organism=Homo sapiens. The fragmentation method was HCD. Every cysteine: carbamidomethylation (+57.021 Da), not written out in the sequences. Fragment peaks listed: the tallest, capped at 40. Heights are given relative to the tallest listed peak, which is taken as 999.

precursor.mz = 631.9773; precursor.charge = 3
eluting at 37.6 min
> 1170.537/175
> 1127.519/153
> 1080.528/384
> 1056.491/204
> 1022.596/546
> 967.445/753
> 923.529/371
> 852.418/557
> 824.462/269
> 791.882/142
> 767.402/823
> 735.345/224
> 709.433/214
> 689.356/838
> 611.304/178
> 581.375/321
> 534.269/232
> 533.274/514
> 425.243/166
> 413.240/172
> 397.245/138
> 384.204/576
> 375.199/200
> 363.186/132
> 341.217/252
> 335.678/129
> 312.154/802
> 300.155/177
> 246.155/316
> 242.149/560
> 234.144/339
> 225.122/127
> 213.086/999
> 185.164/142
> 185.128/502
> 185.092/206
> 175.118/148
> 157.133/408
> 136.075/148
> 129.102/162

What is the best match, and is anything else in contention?
PDVLGELNSSDPHGIESK (99%)

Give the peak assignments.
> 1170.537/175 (y11)
> 1127.519/153 (b11)
> 1080.528/384 (unknown)
> 1056.491/204 (y10)
> 1022.596/546 (unknown)
> 967.445/753 (unknown)
> 923.529/371 (unknown)
> 852.418/557 (unknown)
> 824.462/269 (unknown)
> 791.882/142 (y15++)
> 767.402/823 (y7)
> 735.345/224 (y14++)
> 709.433/214 (unknown)
> 689.356/838 (unknown)
> 611.304/178 (b6)
> 581.375/321 (unknown)
> 534.269/232 (int(PHGIE))
> 533.274/514 (unknown)
> 425.243/166 (b4)
> 413.240/172 (int(LGEL))
> 397.245/138 (a4)
> 384.204/576 (y7++)
> 375.199/200 (y7-H2O++)
> 363.186/132 (y3)
> 341.217/252 (unknown)
> 335.678/129 (y6++)
> 312.154/802 (b3)
> 300.155/177 (int(LGE))
> 246.155/316 (unknown)
> 242.149/560 (unknown)
> 234.144/339 (y2)
> 225.122/127 (unknown)
> 213.086/999 (b2)
> 185.164/142 (unknown)
> 185.128/502 (unknown)
> 185.092/206 (a2)
> 175.118/148 (unknown)
> 157.133/408 (unknown)
> 136.075/148 (unknown)
> 129.102/162 (y1-H2O)